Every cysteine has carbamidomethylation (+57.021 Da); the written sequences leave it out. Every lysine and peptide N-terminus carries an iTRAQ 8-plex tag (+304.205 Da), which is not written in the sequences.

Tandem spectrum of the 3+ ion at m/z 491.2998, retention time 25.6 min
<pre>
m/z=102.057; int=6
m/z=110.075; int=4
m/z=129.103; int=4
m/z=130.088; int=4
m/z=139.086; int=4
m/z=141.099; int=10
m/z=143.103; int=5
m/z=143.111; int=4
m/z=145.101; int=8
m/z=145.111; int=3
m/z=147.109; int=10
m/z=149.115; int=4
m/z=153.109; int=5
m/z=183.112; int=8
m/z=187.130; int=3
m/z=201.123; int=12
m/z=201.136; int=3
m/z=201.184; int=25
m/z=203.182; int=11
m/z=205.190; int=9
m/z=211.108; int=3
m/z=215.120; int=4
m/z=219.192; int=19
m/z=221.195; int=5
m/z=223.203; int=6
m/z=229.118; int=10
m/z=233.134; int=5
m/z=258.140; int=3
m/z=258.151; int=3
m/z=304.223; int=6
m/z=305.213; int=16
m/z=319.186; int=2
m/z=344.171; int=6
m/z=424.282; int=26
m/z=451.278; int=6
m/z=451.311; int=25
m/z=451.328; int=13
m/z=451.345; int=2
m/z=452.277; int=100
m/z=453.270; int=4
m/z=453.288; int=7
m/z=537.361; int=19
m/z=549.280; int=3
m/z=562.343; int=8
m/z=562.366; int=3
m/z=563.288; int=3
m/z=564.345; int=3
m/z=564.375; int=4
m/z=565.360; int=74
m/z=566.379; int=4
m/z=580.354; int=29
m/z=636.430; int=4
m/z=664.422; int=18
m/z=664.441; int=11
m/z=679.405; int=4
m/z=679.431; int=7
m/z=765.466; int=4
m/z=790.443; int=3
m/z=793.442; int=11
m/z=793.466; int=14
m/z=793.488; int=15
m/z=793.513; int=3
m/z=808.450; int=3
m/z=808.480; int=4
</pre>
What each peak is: y(1)+ +K (451.311), y(2)+ +E (580.354), y(3)+ +V (679.431), y(4)+ +E (808.480), b(1)+ +F (452.277), b(2)+ +I (565.360), b(3)+ +V (664.441), b(4)+ +E (793.466), y(2)-H2O+ (562.343), y(4)-H2O+ (790.443), a(1)+ (424.282), a(2)+ (537.361), a(3)+ (636.430), a(4)+ (765.466), internal VE-CO (201.123), internal VE-H2O (211.108), internal VE (229.118), imm E (102.057), cleaved tag (305.213), b(1)+ isotope (453.288)
Peptide candidates:
  FIVEVEK 95%
Formula: C55[13C]14H114N14[15N]2O18; Calculated monoisotopic mass: 1470.8907 Da; Precursor mass error: -8.9 ppm; Matched intensity: 57%; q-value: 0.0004; Neutral mass: 1470.878 Da; Order not shown by the fragments: none

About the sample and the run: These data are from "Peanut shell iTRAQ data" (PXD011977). The sample material stems from Arachis hypogaea. Experimental condition: run type: fraction series; material: shell; extract: high-pH reversed-phase peptide fraction; itraq channels: mixed treatment conditions. Digestion of the proteins employed trypsin. Instrument = TripleTOF 5600.